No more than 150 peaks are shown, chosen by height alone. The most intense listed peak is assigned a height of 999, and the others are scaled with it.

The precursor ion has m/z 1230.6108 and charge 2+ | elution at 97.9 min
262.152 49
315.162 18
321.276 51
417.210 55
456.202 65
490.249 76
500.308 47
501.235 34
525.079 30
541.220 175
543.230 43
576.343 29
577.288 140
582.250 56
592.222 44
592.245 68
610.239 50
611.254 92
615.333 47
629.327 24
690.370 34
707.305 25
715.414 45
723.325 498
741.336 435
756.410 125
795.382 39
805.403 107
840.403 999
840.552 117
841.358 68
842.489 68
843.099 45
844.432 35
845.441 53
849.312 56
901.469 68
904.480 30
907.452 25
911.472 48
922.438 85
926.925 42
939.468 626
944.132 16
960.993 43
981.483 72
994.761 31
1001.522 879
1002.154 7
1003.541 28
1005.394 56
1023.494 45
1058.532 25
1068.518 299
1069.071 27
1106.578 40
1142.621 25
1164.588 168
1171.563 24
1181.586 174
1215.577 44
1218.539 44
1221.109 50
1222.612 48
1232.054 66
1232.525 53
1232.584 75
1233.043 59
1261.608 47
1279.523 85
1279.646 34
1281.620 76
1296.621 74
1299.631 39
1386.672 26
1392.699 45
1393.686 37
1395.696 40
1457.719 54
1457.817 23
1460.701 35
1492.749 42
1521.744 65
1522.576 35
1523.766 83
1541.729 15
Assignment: [-17.0265]-QNDISSIVVELDYPVDISEVSR
Est. probability: 0.99
PTMs: cyclisation to pyroglutamate on the N-terminus
Theoretical neutral mass: 2459.2068 Da
Share of listed intensity explained: 62%
Cleavages seen: 13 of 21
Species: Escherichia coli
Order not fixed by the main ion series: Q1-S5, S6-I7, S18-V20, S21-R22
What each peak is:
  262.152 y2
  541.220 b5
  577.288 y5
  610.239 b6-H2O
  690.370 y6
  723.325 b7-H2O
  741.336 b7
  805.403 y7
  840.403 b8
  904.480 y8
  911.472 a9
  922.438 b9-NH3
  939.468 b9
  1001.522 y9
  1068.518 b10
  1164.588 y10
  1181.586 b11
  1261.608 y11-H2O
  1296.621 b12
  1392.699 y12
  1521.744 y13

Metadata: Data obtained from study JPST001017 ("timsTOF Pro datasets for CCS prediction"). The biological material was derived from Escherichia coli. Sample conditions: run type: fraction series; extract: tryptic digest, SCX StageTip fractionation; fraction: SCX fraction 1. Digestion enzyme: trypsin. Acquisition was done on timsTOF Pro.